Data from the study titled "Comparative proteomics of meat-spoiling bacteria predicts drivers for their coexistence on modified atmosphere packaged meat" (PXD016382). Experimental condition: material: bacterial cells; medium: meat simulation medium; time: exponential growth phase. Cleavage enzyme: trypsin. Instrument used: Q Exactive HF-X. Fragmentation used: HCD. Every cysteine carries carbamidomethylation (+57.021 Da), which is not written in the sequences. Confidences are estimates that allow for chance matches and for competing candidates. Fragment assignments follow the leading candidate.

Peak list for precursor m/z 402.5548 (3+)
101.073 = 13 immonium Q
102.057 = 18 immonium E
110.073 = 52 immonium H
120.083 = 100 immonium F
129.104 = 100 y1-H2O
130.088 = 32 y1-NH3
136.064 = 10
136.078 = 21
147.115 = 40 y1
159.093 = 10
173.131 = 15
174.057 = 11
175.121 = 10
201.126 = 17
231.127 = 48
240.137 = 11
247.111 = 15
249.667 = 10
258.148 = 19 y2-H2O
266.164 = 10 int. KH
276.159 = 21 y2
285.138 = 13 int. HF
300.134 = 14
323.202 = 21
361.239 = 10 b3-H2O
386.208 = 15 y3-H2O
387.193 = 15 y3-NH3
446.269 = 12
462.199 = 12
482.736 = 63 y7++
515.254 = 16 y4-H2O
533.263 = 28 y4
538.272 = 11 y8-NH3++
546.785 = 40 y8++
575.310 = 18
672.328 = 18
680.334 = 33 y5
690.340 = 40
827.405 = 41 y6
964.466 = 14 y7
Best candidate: IKHFFEQEK (confident, 99%)
Chemical formula: C57H84N14O15; Bonds covered: 7 of 8